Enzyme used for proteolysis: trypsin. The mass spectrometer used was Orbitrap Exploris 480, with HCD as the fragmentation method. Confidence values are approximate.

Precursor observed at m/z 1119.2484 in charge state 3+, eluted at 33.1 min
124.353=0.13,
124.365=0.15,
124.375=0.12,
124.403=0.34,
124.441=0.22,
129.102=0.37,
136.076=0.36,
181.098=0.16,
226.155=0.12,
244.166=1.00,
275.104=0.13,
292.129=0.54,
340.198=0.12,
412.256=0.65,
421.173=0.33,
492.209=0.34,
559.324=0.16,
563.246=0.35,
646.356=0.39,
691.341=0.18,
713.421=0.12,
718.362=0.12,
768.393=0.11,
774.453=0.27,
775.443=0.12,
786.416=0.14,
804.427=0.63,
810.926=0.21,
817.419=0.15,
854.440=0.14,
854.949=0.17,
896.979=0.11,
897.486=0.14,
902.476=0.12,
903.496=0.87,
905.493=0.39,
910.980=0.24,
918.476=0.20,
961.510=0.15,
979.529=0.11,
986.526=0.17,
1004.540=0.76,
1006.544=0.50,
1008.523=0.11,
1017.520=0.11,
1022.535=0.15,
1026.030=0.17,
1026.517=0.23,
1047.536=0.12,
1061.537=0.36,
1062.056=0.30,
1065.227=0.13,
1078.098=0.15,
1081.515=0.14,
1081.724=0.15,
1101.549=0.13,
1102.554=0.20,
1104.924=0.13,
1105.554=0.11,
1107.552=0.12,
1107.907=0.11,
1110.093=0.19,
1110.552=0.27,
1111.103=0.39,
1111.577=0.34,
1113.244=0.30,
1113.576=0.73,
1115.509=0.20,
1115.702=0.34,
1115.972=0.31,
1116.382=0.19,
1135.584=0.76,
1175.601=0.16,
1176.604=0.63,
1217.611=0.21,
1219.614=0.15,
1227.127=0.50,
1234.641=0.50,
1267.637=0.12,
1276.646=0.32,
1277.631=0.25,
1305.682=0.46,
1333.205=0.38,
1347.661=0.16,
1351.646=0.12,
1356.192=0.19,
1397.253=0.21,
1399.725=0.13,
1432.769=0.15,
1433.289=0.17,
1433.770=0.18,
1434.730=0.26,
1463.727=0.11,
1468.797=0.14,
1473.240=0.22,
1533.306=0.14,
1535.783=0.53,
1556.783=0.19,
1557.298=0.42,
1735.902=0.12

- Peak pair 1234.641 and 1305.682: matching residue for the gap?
  The gap equals 71.041 and corresponds to alanine (A), which has a residue mass of 71.037.

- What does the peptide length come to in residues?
  30 amino acid residues.

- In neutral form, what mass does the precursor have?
  3354.723 Da, calculated as (m/z − 1.00728) × 3.

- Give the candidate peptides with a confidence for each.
  YQEAAKLVTPNKNYSITEAVETMKSFPAPK (confidence 0.99)

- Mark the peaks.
  129.10 = y1-H2O | 136.08 = imm. Y | 226.16 = y2-H2O | 244.17 = y2 | 275.10 = b2-NH3 | 292.13 = b2 | 340.20 = int PNK | 412.26 = y4 | 421.17 = b3 | 492.21 = b4 | 559.32 = y5 | 563.25 = b5 | 646.36 = y6 | 691.34 = b6 | 768.39 = y14++ | 774.45 = y7 | 786.42 = b7-H2O | 804.43 = b7 | 810.93 = b14++ | 854.44 = b15++ | 854.95 = b15++ 13C | 902.48 = b16-NH3++ | 903.50 = b8 | 905.49 = y8 | 910.98 = b16++ | 961.51 = b17++ | 986.53 = b9-H2O | 1004.54 = b9 | 1006.54 = y9 | 1017.52 = b18-NH3++ | 1026.03 = b18++ | 1061.54 = b19++ | 1062.06 = y19-H2O++ | 1102.55 = b20-NH3++ | 1113.24 = parent-H2O+++ | 1113.58 = parent-NH3+++ | 1135.58 = y10 | 1175.60 = b21++ | 1176.60 = y21++ | 1217.61 = y11-NH3 | 1227.13 = y22++ | 1234.64 = y11 | 1267.64 = y23-H2O++ | 1276.65 = y23++ | 1305.68 = y12 | 1333.21 = y24++ | 1397.25 = y25++ | 1432.77 = y26++ | 1434.73 = y13 | 1463.73 = b26-H2O++ | 1535.78 = y14 | 1556.78 = b28++ | 1735.90 = y16